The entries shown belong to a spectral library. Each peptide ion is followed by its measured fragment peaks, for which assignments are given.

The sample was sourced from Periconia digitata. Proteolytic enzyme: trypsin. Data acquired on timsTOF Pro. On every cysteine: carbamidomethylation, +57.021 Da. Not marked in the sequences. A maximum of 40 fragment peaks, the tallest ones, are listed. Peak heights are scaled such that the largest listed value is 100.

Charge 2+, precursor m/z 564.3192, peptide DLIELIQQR
201.1160 1
243.1300 1 int(IE)
303.1720 2 y2
342.1960 4 b3
358.1580 1
431.2360 6 y3
442.2390 1
469.2990 2 int(LIEL)
471.2390 9 b4
526.1760 1
544.3150 30 y4
584.3230 8 b5
640.3610 2 y5-NH3
657.3980 49 y5
768.4320 7 y6-H2O
769.4150 1 y6-NH3
786.4400 100 y6
790.5600 1
829.4020 1
882.4990 2 y7-NH3
899.5250 39 y7
937.3990 1
1110.6520 3
Conf.: 99%

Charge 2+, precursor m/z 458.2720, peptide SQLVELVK
229.1180 4
294.1780 4
343.1830 3
359.2610 5 y3
385.8110 4
391.1830 6
409.2070 9
413.2430 3
441.2510 6
449.7560 3 p-NH3²⁺
450.2630 4
453.2300 4
455.2830 6 int(LVEL)
472.2840 4
488.3080 10 y4
504.2630 17
515.3230 3
529.3430 5
554.3520 4
572.2660 32
575.2990 33
587.3710 36 y5
626.3880 16
665.3870 3
670.3730 3 b6
683.4170 40 y6-NH3
685.3530 17
688.3860 41
700.4540 100 y6
714.4080 3
752.4320 3
770.4480 29
785.4000 4
786.3930 6
801.4460 5
803.4080 45
811.4840 26 y7-NH3
828.5180 4 y7
851.4760 15
916.5170 4
Conf.: 99%

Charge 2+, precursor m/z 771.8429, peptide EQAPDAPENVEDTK
240.0900 2
258.1010 2 b2
311.1300 5 b3-H2O
329.1370 6 b3
363.1820 3 y3
414.2090 1
484.1870 1
492.2240 1 y4
510.2140 1 int(PDAPE)
523.2090 9 b5-H2O
554.7520 1
569.2550 1 int(PENVE)
584.2570 1
591.2990 2 y5
594.2410 5 b6-H2O
595.2570 1
612.2580 5 b6
614.2670 1
684.2630 2
698.3110 2 y13-H2O²⁺
705.3320 6 y6
708.3220 2
834.3740 2 y7
914.4080 2 y8-NH3
931.4290 45 y8
933.4270 4
1002.4690 11 y9
1033.4530 2 b10-H2O
1117.4890 9 y10
1151.4360 1
1180.4930 2 b11
1196.5210 1 y11-H2O
1197.5320 2 y11-NH3
1214.5480 100 y11
1285.5830 44 y12
1506.6150 3
1523.6460 2
1525.6660 8
1542.6780 44 p
1862.8610 3
Conf.: 99%